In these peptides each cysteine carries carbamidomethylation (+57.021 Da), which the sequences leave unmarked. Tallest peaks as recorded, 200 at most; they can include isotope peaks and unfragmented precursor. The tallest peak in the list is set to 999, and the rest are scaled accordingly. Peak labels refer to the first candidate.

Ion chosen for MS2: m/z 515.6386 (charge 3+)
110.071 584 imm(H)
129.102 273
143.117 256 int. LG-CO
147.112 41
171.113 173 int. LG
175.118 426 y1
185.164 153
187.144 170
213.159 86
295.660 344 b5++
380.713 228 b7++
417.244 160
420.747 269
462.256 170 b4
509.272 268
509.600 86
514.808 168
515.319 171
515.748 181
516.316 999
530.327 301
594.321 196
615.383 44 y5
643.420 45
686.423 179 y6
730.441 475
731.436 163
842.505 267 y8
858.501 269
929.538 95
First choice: ARPHQLGVALEVVR
Chance of being right: 99%
Calculated mass: 1543.8947 Da | Precursor error: -0.5 ppm | Intensity explained: 37% | Backbone bonds with an ion: 7 of 13 | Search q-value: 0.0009 | Protein's organism: Pseudomonas putida | Neutral mass: 1543.894 Da | Stretches of unproven order: A1-H4, L10-V13

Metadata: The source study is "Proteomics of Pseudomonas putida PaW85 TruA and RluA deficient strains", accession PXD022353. In terms of species, the sample is from Pseudomonas putida KT2440. Sample details: strain: PaW85 (KT2440 isogenic); material: whole cells; genotype: wild type; medium: M9 glucose + casamino acids; time: mid-log phase. The sample was digested using trypsin. Data acquired on LTQ Orbitrap XL.